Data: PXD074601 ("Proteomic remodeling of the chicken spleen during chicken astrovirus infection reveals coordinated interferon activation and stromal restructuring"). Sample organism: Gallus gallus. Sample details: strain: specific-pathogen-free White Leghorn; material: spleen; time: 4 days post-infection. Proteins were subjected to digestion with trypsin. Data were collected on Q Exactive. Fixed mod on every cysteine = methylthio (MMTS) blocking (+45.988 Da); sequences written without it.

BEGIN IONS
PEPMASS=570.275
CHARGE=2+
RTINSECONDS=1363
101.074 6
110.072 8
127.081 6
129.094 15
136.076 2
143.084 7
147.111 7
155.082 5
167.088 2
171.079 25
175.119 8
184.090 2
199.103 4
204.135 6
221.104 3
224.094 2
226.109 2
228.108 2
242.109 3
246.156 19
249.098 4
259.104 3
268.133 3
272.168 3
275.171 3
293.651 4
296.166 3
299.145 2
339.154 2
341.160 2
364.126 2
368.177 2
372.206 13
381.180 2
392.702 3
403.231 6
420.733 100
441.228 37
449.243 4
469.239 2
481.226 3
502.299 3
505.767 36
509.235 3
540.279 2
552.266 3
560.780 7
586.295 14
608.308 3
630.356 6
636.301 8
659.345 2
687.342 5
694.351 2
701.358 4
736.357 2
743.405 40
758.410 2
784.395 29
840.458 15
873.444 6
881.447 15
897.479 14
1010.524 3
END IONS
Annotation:
ion	m/z
y1	175.119
y2	246.156
b3	259.104
y5²⁺	293.651
y7²⁺	392.702
y8²⁺	441.228
y5	586.295
internal PPTPQD	636.301
y6	687.342
y7	784.395
y8	881.447
Peptide call: GSNPPTPQDAR
Estimated probability: 0.99
Modified residues: none; Formula: C46H74N16O18; Share of listed intensity explained: 26%; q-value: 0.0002; Protein: DNA replication licensing factor MCM4 (MCM4, E1C2U4); Protein positions: 18-28; Organism: Gallus gallus; Residues whose order the peaks leave open: G1-N3, P7-D9